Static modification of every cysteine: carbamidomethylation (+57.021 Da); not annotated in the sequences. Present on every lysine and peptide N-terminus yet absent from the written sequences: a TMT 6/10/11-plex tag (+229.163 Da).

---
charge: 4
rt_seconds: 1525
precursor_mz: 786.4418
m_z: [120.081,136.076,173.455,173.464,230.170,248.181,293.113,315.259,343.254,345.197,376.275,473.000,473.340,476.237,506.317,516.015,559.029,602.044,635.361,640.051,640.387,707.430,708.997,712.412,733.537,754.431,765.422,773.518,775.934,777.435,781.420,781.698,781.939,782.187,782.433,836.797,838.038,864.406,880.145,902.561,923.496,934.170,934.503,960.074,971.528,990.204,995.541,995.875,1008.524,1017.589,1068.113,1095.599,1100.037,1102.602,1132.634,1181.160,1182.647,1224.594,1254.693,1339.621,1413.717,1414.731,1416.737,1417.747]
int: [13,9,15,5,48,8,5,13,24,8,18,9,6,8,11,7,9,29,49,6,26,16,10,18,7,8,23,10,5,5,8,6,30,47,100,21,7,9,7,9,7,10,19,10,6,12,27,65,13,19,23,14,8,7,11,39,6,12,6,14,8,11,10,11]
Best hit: IYEFPETDDEEENKLVKK, probability 99%
Mods: only the fixed ones | Calculated mass: 3141.7257 Da | Cleavages seen: 14 of 17 | Precursor neutral mass: 3141.738 Da | Residues whose order the peaks leave open: N13-V16
Peaks accounted for: 120.081: imm(F) | 136.076: imm(Y) | 230.170: cleaved tag | 293.113: internal YE | 315.259: a1 | 343.254: b1 | 376.275: y1 | 473.000: y6^3+ | 506.317: b2 | 516.015: y7^3+ | 559.029: y8^3+ | 602.044: y9^3+ | 635.361: b3 | 640.387: y10^3+ | 708.997: y6^2+ | 712.412: y12^3+ | 733.537: y2 | 754.431: a4 | 773.518: y7^2+ | 781.939: precursor-18^4+ | 782.187: precursor-17^4+ | 782.433: b4 | 836.797: y15^3+ | 838.038: y8^2+ | 902.561: y9^2+ | 934.170: y17^3+ | 934.503: y17^3+ M+1 | 960.074: y10^2+ | 1008.524: b6 | 1017.589: y11^2+ | 1068.113: y12^2+ | 1132.634: y13^2+ | 1181.160: y14^2+ | 1224.594: b8 | 1254.693: y15^2+ | 1339.621: b9

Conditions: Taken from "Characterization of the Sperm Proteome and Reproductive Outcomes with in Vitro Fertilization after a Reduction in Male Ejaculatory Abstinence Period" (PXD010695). The sample analysed here came from Homo sapiens. Conditions of this sample: material: sperm from semen; clinical group: normal. Peptides were generated by digestion with trypsin. Which instrument and fragmentation? Orbitrap Fusion and HCD.